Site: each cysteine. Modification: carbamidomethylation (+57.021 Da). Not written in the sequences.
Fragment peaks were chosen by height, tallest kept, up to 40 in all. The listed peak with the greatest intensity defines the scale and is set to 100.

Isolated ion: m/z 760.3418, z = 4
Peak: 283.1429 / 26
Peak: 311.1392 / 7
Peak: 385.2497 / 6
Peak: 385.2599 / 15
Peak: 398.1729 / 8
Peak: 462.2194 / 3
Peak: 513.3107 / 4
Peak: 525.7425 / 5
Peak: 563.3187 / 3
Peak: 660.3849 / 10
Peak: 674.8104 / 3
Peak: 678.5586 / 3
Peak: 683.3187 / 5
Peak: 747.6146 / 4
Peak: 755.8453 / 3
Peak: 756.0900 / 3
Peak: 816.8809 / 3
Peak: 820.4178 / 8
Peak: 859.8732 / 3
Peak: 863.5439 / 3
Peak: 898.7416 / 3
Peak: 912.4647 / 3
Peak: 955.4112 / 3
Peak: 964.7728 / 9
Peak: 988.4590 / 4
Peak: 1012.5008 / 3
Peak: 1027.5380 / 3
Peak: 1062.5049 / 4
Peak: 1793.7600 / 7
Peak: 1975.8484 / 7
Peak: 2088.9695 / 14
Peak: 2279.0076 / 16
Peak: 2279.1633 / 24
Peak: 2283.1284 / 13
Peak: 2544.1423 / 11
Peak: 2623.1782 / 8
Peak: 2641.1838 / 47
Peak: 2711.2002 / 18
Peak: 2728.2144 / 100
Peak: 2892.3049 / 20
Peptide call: FYSPGTCHLGSSLHSGCQQNCFQPIR (probable)
PTMs: only the fixed ones | Elemental formula: C129H192N40O40S3 | Intensity explained: 68% | Bonds covered: 11 of 25 | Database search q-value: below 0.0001 | Measured neutral mass: 3037.338 Da | Stretches of unproven order: F1-Y2, G5-H8, G10-Q18, Q19-N20, P24-I25
Fragment annotation: a2 283.1429; b2 311.1392; y3 385.2599; b3 398.1729; y4 513.3107; y5 660.3849; precursor-H2O^4 755.8453; precursor-NH3^4 756.0900; y6 820.4178; b25^3 955.4112; y17^2 988.4590; y8 1062.5049; y17 1975.8484; y18 2088.9695; y22 2544.1423; y23-H2O 2623.1782; y23 2641.1838; y24-NH3 2711.2002; y24 2728.2144

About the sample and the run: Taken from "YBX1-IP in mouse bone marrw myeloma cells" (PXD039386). Derived from Mus musculus. Protease for the digest: trypsin. Run on Q Exactive HF, fragmented with CID.